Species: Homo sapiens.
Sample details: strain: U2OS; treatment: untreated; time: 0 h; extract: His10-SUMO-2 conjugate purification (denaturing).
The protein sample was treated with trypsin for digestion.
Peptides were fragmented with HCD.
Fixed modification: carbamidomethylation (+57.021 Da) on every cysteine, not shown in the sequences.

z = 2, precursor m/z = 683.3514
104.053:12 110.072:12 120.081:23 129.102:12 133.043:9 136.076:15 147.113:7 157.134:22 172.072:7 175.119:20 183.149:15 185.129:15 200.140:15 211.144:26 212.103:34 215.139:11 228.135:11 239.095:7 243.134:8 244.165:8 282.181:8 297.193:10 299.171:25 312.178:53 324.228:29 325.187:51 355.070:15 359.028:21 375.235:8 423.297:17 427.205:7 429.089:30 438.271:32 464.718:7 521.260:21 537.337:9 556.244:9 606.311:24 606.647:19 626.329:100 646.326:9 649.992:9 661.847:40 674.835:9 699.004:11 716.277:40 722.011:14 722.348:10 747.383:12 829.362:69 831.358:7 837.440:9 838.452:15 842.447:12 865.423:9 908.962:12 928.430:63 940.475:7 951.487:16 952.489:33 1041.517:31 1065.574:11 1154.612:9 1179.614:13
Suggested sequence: [Carbamyl]-APLLVLCEDHR
Confidence: 99%
Modifications: carbamylation on the N-terminus
Elemental formula: C58H96N18O18S
Calculated monoisotopic mass: 1364.6871 Da
Explained intensity: 54%
Backbone bonds with an ion: 10 of 10
Taxon: Homo sapiens
Residues the ladder does not order: none
Assigned peaks:
110.072 → Imm-H
133.043 → Imm-C(cam)
175.119 → y1
183.149 → internal-PL-CO
211.144 → internal-PL
212.103 → b2
297.193 → a3
312.178 → y2
324.228 → internal-PLL
325.187 → b3
423.297 → internal-PLLV
427.205 → y3
438.271 → b4
464.718 → y7(2+)
521.260 → y8(2+)
537.337 → b5
556.244 → y4
626.329 → y10(2+)
674.835 → p-NH3(2+)
716.277 → y5
829.362 → y6
928.430 → y7
1041.517 → y8